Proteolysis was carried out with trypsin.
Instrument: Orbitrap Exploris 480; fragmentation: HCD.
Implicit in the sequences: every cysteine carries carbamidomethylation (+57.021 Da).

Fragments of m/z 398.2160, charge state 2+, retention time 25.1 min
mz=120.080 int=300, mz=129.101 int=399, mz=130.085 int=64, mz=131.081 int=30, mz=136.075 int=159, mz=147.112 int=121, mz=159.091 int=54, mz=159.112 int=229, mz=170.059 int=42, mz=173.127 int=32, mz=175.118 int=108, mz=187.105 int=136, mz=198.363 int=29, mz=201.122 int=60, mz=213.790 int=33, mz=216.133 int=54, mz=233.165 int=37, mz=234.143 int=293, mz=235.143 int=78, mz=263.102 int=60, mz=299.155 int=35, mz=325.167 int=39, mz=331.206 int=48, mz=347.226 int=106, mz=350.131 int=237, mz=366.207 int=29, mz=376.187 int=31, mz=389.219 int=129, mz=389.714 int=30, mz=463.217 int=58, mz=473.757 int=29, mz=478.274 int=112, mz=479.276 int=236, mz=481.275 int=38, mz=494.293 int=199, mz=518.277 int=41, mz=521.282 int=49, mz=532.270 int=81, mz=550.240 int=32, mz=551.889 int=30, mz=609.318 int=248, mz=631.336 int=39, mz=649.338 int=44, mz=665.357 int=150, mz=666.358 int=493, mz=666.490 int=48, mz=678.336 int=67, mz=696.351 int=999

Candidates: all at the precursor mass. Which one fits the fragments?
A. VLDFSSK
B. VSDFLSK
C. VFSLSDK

B, VSDFLSK. b and y ions matched: 3 for A, 7 for B and 2 for C.

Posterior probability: 0.99
Fragment assignments: 696.351 (y6), 129.101 (y1-H2O), 120.080 (immonium F), 234.143 (y2), 609.318 (y5), 350.131 (int SDF), 159.112 (a2), 494.293 (y4), 187.105 (b2), 147.112 (y1), 347.226 (y3), 678.336 (y6-H2O), 130.085 (y1-NH3), 263.102 (int DF), 201.122 (int LS), 463.217 (int SDFL), 216.133 (y2-H2O), 173.127 (int LS-CO), 376.187 (int DFL)